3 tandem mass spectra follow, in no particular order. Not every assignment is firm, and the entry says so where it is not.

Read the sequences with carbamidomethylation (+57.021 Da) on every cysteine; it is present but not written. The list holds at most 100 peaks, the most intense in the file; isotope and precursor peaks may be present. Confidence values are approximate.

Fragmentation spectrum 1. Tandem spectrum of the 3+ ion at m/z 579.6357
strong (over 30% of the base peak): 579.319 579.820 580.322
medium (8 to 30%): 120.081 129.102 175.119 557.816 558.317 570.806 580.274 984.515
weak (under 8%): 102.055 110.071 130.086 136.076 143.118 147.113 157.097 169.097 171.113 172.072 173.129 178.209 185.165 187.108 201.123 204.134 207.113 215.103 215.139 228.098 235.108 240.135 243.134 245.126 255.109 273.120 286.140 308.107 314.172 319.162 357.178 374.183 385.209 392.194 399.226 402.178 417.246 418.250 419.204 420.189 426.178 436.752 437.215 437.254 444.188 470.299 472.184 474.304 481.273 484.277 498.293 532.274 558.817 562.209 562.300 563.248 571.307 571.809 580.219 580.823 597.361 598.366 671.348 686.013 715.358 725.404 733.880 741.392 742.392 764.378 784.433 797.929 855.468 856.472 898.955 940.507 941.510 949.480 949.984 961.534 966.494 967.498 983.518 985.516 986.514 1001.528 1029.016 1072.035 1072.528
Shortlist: not identified

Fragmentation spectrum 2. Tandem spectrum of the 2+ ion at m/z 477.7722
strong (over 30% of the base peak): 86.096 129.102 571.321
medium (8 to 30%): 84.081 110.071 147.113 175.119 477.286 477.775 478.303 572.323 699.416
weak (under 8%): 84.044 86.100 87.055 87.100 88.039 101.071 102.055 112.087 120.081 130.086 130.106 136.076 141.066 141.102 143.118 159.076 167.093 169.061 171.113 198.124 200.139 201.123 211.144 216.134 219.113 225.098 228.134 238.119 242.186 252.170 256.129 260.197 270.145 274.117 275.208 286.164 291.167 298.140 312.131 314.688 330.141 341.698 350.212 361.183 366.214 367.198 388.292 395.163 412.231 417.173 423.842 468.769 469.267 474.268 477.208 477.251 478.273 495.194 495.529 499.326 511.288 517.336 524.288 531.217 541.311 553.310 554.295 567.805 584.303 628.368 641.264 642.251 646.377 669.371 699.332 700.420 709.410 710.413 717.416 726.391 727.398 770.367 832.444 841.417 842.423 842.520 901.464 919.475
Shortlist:
  KASLS[+79.9663]LKK, 50%
  KAS[+79.9663]LSLKK, 50%
Localization is not certain.
Assignments for the leading candidate:
imm(K-NH3): 84.081
imm(L/I): 86.096
imm(L/I) isotope: 87.100
y1-H2O: 129.102
y1-NH3: 130.086
y1-H2O isotope: 130.106
y1: 147.113
b2: 200.139
b3-NH3: 270.145
y2: 275.208
y3: 388.292
p-H2O++: 468.769
p-H2O++ isotope: 469.267
p++: 477.775
p++ isotope: 478.273

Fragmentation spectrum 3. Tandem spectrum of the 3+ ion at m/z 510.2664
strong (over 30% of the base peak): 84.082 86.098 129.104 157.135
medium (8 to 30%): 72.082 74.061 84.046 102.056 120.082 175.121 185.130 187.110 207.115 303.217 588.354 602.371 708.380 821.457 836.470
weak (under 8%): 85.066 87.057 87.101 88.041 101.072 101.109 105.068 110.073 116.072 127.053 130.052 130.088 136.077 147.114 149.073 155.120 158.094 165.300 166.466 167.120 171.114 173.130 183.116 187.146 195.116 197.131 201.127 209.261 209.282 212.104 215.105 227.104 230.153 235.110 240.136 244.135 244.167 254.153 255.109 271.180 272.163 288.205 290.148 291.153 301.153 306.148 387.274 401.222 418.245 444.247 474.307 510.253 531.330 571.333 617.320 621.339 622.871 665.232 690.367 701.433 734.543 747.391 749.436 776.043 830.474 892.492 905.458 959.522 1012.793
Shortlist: unidentified

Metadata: Sample species: Borreliella burgdorferi. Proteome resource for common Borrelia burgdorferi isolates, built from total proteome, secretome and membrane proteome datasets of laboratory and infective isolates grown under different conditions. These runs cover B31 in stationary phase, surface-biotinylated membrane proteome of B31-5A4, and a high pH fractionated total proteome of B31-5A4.